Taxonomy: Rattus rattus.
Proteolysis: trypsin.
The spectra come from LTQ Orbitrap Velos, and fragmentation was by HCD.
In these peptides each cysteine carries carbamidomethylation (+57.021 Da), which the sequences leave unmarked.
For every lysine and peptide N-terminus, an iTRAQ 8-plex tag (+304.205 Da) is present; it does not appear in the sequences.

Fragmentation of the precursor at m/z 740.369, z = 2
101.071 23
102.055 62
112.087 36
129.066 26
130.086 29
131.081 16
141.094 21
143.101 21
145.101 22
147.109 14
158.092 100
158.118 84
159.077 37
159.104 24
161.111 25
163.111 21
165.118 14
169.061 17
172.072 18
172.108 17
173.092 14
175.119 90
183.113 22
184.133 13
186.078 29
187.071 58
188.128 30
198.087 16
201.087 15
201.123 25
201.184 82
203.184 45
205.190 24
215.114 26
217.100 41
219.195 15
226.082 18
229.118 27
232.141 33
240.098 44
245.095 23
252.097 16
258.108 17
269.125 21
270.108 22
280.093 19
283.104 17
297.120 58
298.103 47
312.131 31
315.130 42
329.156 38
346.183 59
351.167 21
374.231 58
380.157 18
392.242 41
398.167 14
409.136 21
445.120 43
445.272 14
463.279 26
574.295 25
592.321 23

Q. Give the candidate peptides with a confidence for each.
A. SAEQGEVENGR - near certain, 99%

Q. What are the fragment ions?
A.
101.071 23 imm(Q)
102.055 62 imm(E)
112.087 36 imm(R-NH3)
129.066 26 unknown
130.086 29 unknown
131.081 16 unknown
141.094 21 unknown
143.101 21 unknown
145.101 22 unknown
147.109 14 unknown
158.092 100 y1-NH3
158.118 84 unknown
159.077 37 unknown
159.104 24 unknown
161.111 25 unknown
163.111 21 unknown
165.118 14 unknown
169.061 17 unknown
172.072 18 unknown
172.108 17 unknown
173.092 14 unknown
175.119 90 y1
183.113 22 unknown
184.133 13 unknown
186.078 29 unknown
187.071 58 unknown
188.128 30 unknown
198.087 16 unknown
201.087 15 unknown
201.123 25 unknown
201.184 82 unknown
203.184 45 unknown
205.190 24 unknown
215.114 26 y2-NH3
217.100 41 unknown
219.195 15 unknown
226.082 18 unknown
229.118 27 unknown
232.141 33 y2
240.098 44 unknown
245.095 23 unknown
252.097 16 unknown
258.108 17 unknown
269.125 21 unknown
270.108 22 unknown
280.093 19 unknown
283.104 17 unknown
297.120 58 int. EQG-H2O
298.103 47 unknown
312.131 31 unknown
315.130 42 int. EQG
329.156 38 y3-NH3
346.183 59 y3
351.167 21 unknown
374.231 58 unknown
380.157 18 unknown
392.242 41 b1
398.167 14 unknown
409.136 21 unknown
445.120 43 unknown
445.272 14 b2-H2O
463.279 26 b2
574.295 25 y5
592.321 23 b3

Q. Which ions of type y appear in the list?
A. y1, y2, y3 and y5.

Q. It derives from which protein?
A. Trafficking protein particle complex subunit 6B (Trappc6b, D3ZES2, Rattus norvegicus), residues 21 to 31.